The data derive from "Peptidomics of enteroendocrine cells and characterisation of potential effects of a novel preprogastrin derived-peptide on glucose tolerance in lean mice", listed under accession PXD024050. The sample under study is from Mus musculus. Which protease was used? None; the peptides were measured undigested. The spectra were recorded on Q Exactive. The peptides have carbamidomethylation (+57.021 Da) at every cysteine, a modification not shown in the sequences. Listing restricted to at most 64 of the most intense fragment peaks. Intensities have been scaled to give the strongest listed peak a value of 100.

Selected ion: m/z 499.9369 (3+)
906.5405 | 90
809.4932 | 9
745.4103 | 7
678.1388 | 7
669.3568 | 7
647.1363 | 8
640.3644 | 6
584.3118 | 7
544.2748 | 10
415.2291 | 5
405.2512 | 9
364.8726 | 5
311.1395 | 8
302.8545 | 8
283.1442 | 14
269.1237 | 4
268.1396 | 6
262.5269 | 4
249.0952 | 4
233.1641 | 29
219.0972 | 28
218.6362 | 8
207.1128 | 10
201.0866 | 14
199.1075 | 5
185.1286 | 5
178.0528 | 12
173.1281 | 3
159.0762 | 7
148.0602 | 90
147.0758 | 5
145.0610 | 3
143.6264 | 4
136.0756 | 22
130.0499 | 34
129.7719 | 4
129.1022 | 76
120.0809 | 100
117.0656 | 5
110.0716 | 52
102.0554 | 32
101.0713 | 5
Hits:
#1 TGKQELAKYFLAE | 90%
PTMs: none
Elemental formula: C69H108N16O21
Matched intensity: 49%
Protein's organism: Mus musculus
Measured neutral mass: 1496.789 Da
Stretches of unproven order: T1-G2, K3-Q4, L6-L11
Labelled peaks: {"imm F": 120.08, "y1": 148.06, "y1-H2O": 130.05, "imm E": 102.06, "y2": 219.10, "imm Y": 136.08, "int. YF-CO": 283.14, "y2-H2O": 201.09, "b5": 544.27, "int. YF": 311.14, "b2": 159.08, "int. LA": 185.13, "b4": 415.23, "imm Q": 101.07}